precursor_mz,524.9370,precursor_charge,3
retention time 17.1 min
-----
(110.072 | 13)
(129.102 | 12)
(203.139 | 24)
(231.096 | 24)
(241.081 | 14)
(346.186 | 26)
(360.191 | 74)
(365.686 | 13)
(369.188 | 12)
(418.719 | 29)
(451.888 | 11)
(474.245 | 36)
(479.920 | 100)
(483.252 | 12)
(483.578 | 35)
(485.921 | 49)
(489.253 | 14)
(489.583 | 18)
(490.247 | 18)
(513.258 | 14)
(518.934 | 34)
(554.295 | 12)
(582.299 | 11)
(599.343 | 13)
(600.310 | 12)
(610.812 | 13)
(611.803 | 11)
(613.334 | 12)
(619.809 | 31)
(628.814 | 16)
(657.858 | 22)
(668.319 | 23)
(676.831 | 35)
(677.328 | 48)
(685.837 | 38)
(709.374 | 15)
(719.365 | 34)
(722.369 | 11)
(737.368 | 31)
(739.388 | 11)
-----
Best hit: EEGKRHPYKMNLA (firm)
Mods: none | Calculated monoisotopic mass: 1571.7878 Da | Precursor error: +0.8 ppm | Intensity explained: 49% | Bonds covered: 6 of 12 | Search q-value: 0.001 | Source protein: PDZ and LIM domain protein 1 (PDLIM1, O00151) | Protein's organism: Homo sapiens | Order taken from the database: G3-R5, Y8-M10, L12-A13
Annotation: b11-NH3++ 677.328; b11++ 685.837; b11-H2O++ 676.831; precursor-H2O+++ 518.934; b6-H2O 719.365; b6 737.368; b10-H2O++ 619.809; y7++ 418.719; a2 231.096; y2 203.139; y11++ 657.858; b8-H2O++ 490.247; b10++ 628.814; a6 709.374; b2-H2O 241.081; imm H 110.072; b6++ 369.188; b9-H2O++ 554.295; b5 600.310; y6 739.388; b5-H2O 582.299

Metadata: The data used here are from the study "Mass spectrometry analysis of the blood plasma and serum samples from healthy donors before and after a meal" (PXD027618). Sample organism: Homo sapiens. Conditions of this sample: material: blood serum; clinical group: healthy; extract: endogenous peptides (below 10 kDa ultrafiltrate, C18 desalted). These peptides were analyzed without prior protease digestion. Note that the instrument was Q Exactive HF.